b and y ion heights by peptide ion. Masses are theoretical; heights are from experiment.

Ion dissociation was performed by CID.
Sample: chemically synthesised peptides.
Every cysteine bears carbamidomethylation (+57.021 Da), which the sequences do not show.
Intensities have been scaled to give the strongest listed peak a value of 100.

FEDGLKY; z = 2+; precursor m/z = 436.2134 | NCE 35
182.081 16 = y1
277.118 48 = b2
310.176 9 = y2
345.676 1 = b6^2
392.145 8 = b3
423.260 2 = y3
480.282 14 = y4
562.251 14 = b5
595.309 100 = y5
690.346 15 = b6
724.351 9 = y6

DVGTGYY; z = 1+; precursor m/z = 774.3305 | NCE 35
345.145 4 = y2
373.172 8 = b4
402.166 4 = y3
430.193 11 = b5
503.214 10 = y4
560.235 34 = y5
593.257 100 = b6
659.304 1 = y6

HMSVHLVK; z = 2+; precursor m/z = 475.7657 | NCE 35
147.113 8 = y1
228.107 7 = b4^2
246.181 16 = y2
269.107 47 = b2
296.637 25 = b5^2
353.179 78 = b6^2
356.139 2 = b3
359.265 9 = y3
402.713 32 = b7^2
407.236 5 = y7^2
455.207 6 = b4
496.324 6 = y4
592.266 17 = b5
595.393 8 = y5
682.425 100 = y6
705.350 26 = b6
804.419 47 = b7
813.465 53 = y7

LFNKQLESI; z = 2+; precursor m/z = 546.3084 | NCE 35
219.134 39 = y2
261.160 30 = b2
316.182 2 = b5^2
348.177 7 = y3
359.211 2 = y6^2
372.724 5 = b6^2
375.203 6 = b3
416.232 11 = y7^2
437.245 7 = b7^2
461.261 10 = y4
480.761 53 = b8^2
489.766 57 = y8^2
503.298 17 = b4
589.319 7 = y5
631.356 9 = b5
717.414 10 = y6
744.440 25 = b6
831.457 100 = y7
873.483 63 = b7
960.515 13 = b8
978.525 9 = y8

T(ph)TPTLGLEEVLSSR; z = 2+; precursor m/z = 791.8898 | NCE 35
262.151 7 = y2
349.183 22 = y3
462.267 11 = y4
561.336 7 = y5
594.253 2 = b5
651.275 100 = b6
690.378 8 = y6
701.383 6 = y13^2
764.359 7 = b7
819.421 11 = y7
893.402 1 = b8
932.505 11 = y8
989.526 28 = y9
1022.444 1 = b9
1102.610 5 = y10
1121.513 1 = b10
1203.658 4 = y11
1234.597 1 = b11
1300.711 8 = y12

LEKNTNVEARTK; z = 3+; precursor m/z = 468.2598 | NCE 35
147.113 2 = y1
186.118 1 = b3^2
238.153 7 = y4^2
243.134 19 = b2
293.663 8 = b5^2
302.674 8 = y5^2
350.685 11 = b6^2
352.208 13 = y6^2
371.229 2 = b3
400.219 6 = b7^2
404.262 9 = y3
409.230 11 = y7^2
459.754 9 = y8^2
475.299 29 = y4
485.272 4 = b4
500.259 15 = b9^2
516.775 44 = y9^2
578.309 10 = b10^2
580.823 100 = y10^2
586.320 12 = b5
604.341 60 = y5
628.833 20 = b11^2
645.344 46 = y11^2
700.362 14 = b6
703.410 12 = y6
799.431 5 = b7
817.453 2 = y7
918.500 2 = y8
928.473 1 = b8

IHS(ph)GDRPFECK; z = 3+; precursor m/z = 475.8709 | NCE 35
147.113 3 = y1
251.150 54 = b2
307.143 41 = y2
340.657 5 = y5^2
373.653 41 = b6^2
418.149 5 = b3
418.708 44 = y6^2
436.186 5 = y3
495.713 5 = b8^2
504.732 31 = y8^2
560.235 62 = b9^2
583.254 3 = y4
588.231 100 = y9^2
590.197 18 = b5
640.250 15 = b10^2
656.761 31 = y10^2
680.307 33 = y5

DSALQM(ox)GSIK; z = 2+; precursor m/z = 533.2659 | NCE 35
203.066 6 = b2
260.197 7 = y2
274.103 27 = b3
276.147 2 = y5^2
340.176 3 = y6^2
347.229 11 = y3
387.187 33 = b4
396.718 15 = y7^2
404.250 20 = y4
432.236 57 = y8^2
475.752 10 = y9^2
515.246 42 = b5
551.286 39 = y5
662.281 20 = b6
679.344 100 = y6
719.303 4 = b7
792.428 44 = y7
806.335 8 = b8
863.466 19 = y8
919.419 15 = b9

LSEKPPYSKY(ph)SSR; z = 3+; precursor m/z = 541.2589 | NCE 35
201.123 5 = b2
326.687 1 = b6^2
330.166 2 = b3
349.183 1 = y3
360.657 4 = y5^2
404.173 10 = y6^2
458.261 3 = b4
485.705 3 = y7^2
515.782 2 = b9^2
534.232 4 = y8^2
555.314 1 = b5
582.758 100 = y9^2
592.213 10 = y4
646.805 30 = y10^2
711.327 18 = y11^2
720.308 3 = y5
724.329 1 = b12^2
754.843 62 = y12^2
807.340 5 = y6
815.430 3 = b7
902.462 3 = b8
1067.456 1 = y8
1164.509 5 = y9

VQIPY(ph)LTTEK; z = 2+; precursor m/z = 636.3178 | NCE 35
228.134 25 = b2
341.218 21 = b3
466.212 3 = y7^2
522.754 12 = y8^2
586.784 1 = y9^2
931.417 100 = y7
1044.501 37 = y8